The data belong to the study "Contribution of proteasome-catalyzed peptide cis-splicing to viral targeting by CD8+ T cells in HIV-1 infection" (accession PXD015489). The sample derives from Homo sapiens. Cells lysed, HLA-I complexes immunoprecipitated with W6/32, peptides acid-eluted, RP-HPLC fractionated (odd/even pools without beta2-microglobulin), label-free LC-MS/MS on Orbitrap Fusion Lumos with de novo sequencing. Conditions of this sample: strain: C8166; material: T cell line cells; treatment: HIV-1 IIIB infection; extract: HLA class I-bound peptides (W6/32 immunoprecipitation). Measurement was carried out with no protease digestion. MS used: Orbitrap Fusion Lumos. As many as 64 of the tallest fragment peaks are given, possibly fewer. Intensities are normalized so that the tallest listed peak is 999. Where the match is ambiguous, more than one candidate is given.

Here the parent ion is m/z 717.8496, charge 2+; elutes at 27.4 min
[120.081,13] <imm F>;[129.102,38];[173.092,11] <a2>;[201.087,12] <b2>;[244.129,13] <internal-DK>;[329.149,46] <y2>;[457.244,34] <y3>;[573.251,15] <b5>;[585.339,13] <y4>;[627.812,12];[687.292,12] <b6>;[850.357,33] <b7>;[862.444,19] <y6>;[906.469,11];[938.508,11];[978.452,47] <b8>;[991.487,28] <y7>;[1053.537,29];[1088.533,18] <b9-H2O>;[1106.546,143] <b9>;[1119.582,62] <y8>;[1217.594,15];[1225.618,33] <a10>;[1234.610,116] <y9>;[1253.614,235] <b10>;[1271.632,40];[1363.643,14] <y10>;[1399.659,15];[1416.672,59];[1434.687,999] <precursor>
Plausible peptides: {"AEDKENYKKFY": "99%"}
Mods: none; Elemental formula: C66H95N15O21; Calculated mass: 1433.6827 Da; Explained intensity: 89%; Backbone bonds with an ion: 10 of 10; Residues the ladder does not order: none